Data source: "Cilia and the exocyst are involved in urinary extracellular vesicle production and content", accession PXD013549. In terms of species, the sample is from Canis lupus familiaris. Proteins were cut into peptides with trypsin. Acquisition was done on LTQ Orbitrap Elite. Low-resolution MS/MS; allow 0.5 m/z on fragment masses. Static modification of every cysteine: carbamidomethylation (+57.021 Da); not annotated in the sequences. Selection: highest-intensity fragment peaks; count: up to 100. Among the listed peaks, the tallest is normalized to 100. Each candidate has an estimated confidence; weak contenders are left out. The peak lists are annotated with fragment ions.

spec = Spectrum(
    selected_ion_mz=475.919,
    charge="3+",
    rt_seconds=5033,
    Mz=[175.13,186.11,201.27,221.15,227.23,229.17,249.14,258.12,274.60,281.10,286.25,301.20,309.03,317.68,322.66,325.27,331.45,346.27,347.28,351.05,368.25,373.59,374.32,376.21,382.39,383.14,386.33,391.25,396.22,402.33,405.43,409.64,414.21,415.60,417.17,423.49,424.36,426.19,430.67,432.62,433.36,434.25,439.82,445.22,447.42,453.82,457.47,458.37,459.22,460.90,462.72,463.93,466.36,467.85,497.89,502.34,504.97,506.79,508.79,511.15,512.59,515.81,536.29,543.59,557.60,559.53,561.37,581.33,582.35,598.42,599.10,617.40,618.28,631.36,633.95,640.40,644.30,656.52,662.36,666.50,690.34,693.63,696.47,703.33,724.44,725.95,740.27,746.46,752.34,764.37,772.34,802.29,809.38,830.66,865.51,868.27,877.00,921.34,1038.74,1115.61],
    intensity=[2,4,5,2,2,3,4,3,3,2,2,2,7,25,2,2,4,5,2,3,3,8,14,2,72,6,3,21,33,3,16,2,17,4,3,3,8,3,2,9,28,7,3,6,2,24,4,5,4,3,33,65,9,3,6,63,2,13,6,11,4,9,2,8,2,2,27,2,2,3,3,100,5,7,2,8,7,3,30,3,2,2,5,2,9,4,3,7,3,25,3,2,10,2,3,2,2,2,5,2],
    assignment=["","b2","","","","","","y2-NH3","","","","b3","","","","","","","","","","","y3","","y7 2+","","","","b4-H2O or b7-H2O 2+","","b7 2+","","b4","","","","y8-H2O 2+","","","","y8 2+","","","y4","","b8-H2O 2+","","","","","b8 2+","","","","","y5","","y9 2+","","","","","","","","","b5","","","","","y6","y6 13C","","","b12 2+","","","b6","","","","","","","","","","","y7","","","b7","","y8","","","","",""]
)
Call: GKDIFTFDGAVQK [firm]
Modified residues: none | Elemental formula: C65H100N16O20 | Calculated mass: 1424.7300 Da | Share of listed intensity explained: 58% | Backbone bonds with an ion: 10 of 12 | Neutral mass: 1424.735 Da | Order not shown by the fragments: G1-K2, V11-Q12